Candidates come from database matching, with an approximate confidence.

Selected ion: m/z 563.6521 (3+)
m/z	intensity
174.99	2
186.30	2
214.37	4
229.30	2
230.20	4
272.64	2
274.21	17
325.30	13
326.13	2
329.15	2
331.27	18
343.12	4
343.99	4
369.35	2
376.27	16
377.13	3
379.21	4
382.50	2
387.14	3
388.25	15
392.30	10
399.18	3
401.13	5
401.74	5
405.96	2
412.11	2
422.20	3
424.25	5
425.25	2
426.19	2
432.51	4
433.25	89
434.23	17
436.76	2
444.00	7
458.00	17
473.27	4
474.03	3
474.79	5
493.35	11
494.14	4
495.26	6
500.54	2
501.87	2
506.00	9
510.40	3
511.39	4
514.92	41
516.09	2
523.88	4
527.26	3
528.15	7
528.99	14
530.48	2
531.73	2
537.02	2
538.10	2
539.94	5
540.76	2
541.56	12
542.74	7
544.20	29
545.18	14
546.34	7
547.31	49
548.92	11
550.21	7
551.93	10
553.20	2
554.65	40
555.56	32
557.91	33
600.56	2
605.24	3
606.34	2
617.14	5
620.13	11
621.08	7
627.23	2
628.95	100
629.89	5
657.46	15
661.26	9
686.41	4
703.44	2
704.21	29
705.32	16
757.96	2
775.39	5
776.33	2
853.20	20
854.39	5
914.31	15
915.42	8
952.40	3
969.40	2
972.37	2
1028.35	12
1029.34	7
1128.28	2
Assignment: (tmt)-VC(cam)QSPINVEGK(tmt) - 0.99
Precursor mass error: +0.7 ppm
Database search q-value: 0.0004
Source protein: Type 1 phosphatidylinositol 4,5-bisphosphate 4-phosphatase (Pip4p1, Q3TWL2)
Protein positions: 93-103
Neutral mass: 1687.934 Da
Ions assigned:
m/z 331.27: y4(2+)
m/z 376.27: y1
m/z 377.13: y1 M+1
m/z 388.25: y5(2+)
m/z 392.30: b5-H2O(2+)
m/z 401.13: b5(2+)
m/z 433.25: y2
m/z 434.23: y2 M+1
m/z 458.00: b6(2+)
m/z 493.35: y7(2+)
m/z 514.92: b7(2+)
m/z 544.20: y3-H2O
m/z 557.91: p-H2O(3+)
m/z 617.14: b3
m/z 628.95: b9(2+)
m/z 657.46: b10(2+)
m/z 661.26: y4
m/z 704.21: b4
m/z 705.32: b4 M+1
m/z 775.39: y5
m/z 776.33: y5 M+1
m/z 914.31: b6
m/z 915.42: b6 M+1
m/z 1028.35: b7
m/z 1029.34: b7 M+1

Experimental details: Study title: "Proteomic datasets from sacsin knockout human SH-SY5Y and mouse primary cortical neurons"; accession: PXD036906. Sample: Mus musculus. Digestion: trypsin. Fragmentation | CID. Expect fragment mass errors of up to 0.5 m/z.